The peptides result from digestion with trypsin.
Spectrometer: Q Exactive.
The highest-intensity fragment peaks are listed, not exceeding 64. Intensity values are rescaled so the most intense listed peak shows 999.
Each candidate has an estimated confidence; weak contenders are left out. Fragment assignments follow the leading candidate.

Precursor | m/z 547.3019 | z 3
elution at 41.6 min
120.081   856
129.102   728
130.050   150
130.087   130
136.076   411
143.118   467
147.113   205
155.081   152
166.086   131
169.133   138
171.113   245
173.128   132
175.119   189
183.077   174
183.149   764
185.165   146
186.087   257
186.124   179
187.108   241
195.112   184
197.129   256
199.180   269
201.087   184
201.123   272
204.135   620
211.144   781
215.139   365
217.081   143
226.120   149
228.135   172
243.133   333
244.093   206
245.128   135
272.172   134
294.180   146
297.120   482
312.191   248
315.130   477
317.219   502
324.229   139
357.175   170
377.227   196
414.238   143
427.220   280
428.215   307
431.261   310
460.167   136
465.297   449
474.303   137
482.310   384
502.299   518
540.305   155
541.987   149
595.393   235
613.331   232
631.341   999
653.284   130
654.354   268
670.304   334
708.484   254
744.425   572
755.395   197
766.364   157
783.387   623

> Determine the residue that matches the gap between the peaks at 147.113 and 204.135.
Subtraction gives 57.022, which matches the residue mass of glycine (G) (57.021).

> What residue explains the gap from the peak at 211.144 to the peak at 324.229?
Spacing 113.085 -> leucine or isoleucine (L/I), residue mass 113.084.

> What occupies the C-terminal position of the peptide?
Lysine, K.

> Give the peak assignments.
  147.11 y1 +K
  204.14 y2 +G
  317.22 y3 +L
  431.26 y4 +N
  502.30 y5 +A
  631.34 y6 +E
  744.43 y7 +I
  211.14 b2 +LP
  324.23 b3 +I
  540.31 b5 +TD
  783.39 b7 +NE
  129.10 y1-18
  130.09 y1-17
  186.12 y2-18
  187.11 y2-17
  414.24 y4-17
  613.33 y6-18
  755.40 y14-17^2
  766.36 b7-17
  183.15 a2
  294.18 int. PIT-18
  297.12 int. EAN-18
  312.19 int. PIT
  315.13 int. EAN
  357.18 int. NEL
  427.22 int. PITD
  428.22 int. IEAN
  460.17 int. TDNE
  670.30 int. PITDNE

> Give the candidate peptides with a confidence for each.
LPITDNELIEANLGK - 0.99

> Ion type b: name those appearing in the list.
b2, b3, b5 and b7.

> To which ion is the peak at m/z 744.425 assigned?
m/z 744.425 corresponds to y7, i.e. the last 7 residues (IEANLGK), charge 1+.

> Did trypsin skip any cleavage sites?
None.